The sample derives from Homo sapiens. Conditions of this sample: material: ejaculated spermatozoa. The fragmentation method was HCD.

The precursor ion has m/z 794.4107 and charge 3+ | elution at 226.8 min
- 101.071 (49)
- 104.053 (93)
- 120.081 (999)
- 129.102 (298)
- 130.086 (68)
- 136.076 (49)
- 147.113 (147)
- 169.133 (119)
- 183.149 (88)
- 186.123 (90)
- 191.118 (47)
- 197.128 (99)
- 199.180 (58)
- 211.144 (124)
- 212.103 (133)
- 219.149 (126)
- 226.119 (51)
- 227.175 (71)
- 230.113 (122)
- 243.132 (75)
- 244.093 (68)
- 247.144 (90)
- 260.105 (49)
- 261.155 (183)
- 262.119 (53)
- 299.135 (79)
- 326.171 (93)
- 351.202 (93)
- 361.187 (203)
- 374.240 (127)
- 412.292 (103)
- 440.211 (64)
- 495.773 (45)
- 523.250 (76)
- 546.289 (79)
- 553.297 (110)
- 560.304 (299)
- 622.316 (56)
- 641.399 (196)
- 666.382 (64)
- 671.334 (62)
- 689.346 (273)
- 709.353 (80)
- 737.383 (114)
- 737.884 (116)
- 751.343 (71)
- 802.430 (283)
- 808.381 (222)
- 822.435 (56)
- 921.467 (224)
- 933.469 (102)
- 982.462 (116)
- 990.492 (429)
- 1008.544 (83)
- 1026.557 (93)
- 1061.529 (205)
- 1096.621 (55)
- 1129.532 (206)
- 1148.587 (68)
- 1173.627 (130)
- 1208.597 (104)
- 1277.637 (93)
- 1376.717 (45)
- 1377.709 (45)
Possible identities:
1. KLAVTQPNSSFFAGMLEGELNK (confidence 0.99)
Modified residues: none
Calculated monoisotopic mass: 2380.2097 Da
Share of listed intensity explained: 58%
Protein: Fibronectin type III domain-containing protein 8 (FNDC8, Q8TC99)
Location: 99-120
Precursor neutral mass: 2380.210 Da
Residues the ladder does not order: K1-V4, T5-Q6, P7-S10, G18-E19
Assigned peaks:
Q immonium	101.07
M immonium	104.05
F immonium	120.08
y1-H2O	129.10
y1-NH3	130.09
y1	147.11
internal PN	212.10
internal QP	226.12
internal TQ	230.11
internal LE	243.13
internal AGM	260.11
y2	261.16
internal PNS	299.14
y3	374.24
b4	412.29
y5	560.30
b6	641.40
y6-H2O	671.33
y6	689.35
y7	802.43
y8	933.47
y9	990.49
b10-H2O	1008.54
b10	1026.56
y10	1061.53
b11	1173.63
y11	1208.60